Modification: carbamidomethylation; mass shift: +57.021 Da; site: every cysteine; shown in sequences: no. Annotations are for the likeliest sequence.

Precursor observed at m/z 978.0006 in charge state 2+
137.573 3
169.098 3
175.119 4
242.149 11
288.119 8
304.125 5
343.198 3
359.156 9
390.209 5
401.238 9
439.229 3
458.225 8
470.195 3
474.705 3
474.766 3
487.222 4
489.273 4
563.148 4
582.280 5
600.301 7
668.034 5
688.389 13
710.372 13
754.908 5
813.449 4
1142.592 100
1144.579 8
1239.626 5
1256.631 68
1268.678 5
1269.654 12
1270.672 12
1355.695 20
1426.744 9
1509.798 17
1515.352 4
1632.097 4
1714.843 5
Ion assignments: 175.119 (y1) | 390.209 (y3) | 489.273 (y4) | 1142.592 (y12) | 1256.631 (y13) | 1355.695 (y14) | 1426.744 (y15) | 242.149 (b2) | 343.198 (b3) | 458.225 (b4) | 600.301 (b6) | 1239.626 (y13-NH3) | 582.280 (b6-H2O) | 288.119 (internal TDA) | 359.156 (internal TDAA)
What it could be:
1. IQTDAAVNPGNSGGALVNTR, almost certain
Chemical formula: C80H135N27O30 | Theoretical neutral mass: 1953.9868 Da | Bonds covered: 10 of 19 | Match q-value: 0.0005 | Specificity: one end was not made by the enzyme | Order taken from the database: I1-Q2, P9-L16, N18-T19

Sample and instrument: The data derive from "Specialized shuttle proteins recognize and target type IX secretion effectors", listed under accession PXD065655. Origin (species): Flavobacterium johnsoniae. Sample conditions: strain: CJ1827 (streptomycin-resistant derivative of ATCC 17061); material: cell lysate; medium: Casitone Yeast Extract (CYE); extract: anti-GFP co-immunoprecipitation after DSSO cross-linking. Peptides were generated by digestion with trypsin. Instrument | Q Exactive Plus. Fragments with a clear isotope pattern were recalculated as singly charged ions.